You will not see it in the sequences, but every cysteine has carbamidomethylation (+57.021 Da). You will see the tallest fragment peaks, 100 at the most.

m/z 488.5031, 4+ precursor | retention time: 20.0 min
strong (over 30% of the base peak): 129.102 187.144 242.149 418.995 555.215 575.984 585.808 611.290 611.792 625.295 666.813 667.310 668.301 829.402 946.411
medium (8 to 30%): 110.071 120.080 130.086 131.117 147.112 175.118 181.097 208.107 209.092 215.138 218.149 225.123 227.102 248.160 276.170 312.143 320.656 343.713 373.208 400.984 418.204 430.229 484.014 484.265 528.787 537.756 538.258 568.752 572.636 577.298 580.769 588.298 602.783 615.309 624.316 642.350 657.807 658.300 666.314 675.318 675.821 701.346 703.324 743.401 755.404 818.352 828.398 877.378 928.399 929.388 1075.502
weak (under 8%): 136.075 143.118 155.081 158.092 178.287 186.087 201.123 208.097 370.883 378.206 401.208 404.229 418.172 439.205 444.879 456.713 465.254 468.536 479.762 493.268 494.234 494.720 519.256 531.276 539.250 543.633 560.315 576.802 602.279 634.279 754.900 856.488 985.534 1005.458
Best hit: SSHNELLNAEIKHTETK (near certain, 99%)
Molecular formula: C82H135N25O30 | Mass error: +1.3 ppm | Share of listed intensity explained: 23% | Backbone bonds with an ion: 10 of 16 | Source protein: Amyloid beta precursor protein binding family B member 2 (APBB2, Q92870)
Ion assignments: 147.112 y1; 248.160 y2; 615.309 y5; 743.401 y6; 856.488 y7; 985.534 y8; 493.268 y8++; 528.787 y9++; 585.808 y10++; 642.350 y11++; 555.215 b5; 668.301 b6; 129.102 y1-H2O; 130.086 y1-NH3; 484.265 y8-H2O++; 576.802 y10-H2O++; 577.298 y10-NH3++; 754.900 y13-NH3++; 539.250 b10-H2O++; 110.071 imm H

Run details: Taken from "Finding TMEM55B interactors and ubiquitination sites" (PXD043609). Sample source (organism): Homo sapiens. Sample details: strain: U2OS; material: cells; genotype: overexpression of TMEM55B-GFP; extract: GFP immunoprecipitation, gel bands. Digestion protease: trypsin. Acquisition: HCD on Orbitrap Fusion Lumos.